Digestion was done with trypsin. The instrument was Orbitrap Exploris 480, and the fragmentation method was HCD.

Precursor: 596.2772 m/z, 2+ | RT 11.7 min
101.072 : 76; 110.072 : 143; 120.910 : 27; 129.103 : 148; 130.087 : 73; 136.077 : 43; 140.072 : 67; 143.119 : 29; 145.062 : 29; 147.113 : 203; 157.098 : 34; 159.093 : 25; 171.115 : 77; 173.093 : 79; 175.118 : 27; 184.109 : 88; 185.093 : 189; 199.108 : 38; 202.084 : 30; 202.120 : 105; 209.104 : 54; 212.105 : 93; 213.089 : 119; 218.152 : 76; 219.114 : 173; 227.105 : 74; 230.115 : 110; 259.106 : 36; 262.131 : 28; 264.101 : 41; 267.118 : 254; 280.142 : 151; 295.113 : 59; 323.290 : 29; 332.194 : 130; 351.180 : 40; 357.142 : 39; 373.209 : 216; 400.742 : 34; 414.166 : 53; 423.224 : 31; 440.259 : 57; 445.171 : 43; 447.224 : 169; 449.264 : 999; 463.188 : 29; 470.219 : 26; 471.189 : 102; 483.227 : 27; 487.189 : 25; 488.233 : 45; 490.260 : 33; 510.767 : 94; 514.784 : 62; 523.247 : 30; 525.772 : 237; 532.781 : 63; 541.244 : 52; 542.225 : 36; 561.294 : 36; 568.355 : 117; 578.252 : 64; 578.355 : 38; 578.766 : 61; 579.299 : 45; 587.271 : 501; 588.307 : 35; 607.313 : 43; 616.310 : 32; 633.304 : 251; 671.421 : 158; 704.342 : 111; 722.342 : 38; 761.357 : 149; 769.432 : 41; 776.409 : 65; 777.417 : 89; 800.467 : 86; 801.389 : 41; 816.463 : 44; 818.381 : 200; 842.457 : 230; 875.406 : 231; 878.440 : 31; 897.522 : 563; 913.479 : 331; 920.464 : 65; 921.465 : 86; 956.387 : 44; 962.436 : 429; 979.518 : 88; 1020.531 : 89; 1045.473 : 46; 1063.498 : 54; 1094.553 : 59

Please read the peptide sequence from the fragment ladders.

Precursor m/z 596.2772, charge 2+, neutral mass 1190.540 Da.

y series, read from the C-terminus, starting from water plus a proton (19.018):
y1 147.113: +128.095 = K
y2 218.152: +71.039 = A
y3 332.194: +114.042 = N
y4 447.224: +115.030 = D
y5 633.304: +186.080 = W
y6 704.342: +71.038 = A
y7 761.357: +57.015 = G
y8 818.381: +57.024 = G
y9 875.406: +57.025 = G
y10 962.436: +87.030 = S
y11 1063.498: +101.062 = T
MH+ minus the last y ion: 128.05 = Q

The matching sequence is QTSGGGAWDNAK, which has a calculated mass of 1190.532 Da.

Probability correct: 99%
Peak annotations:
101.07 a1
129.10 y1-H2O
130.09 y1-NH3
147.11 y1
159.09 W immonium
202.08 int. SGG
202.12 a2
212.11 b2-H2O
213.09 b2-NH3
218.15 y2
230.12 b2
259.11 int. SGGG
332.19 y3
357.14 b4-NH3
414.17 b5-NH3
447.22 y4
471.19 b6-NH3
523.25 y11-H2O^2+
541.24 b7-H2O
542.23 b7-NH3
587.27 precursor-H2O^2+
633.30 y5
704.34 y6
761.36 y7
818.38 y8
875.41 y9
956.39 b10-H2O
962.44 y10
1045.47 y11-H2O
1063.50 y11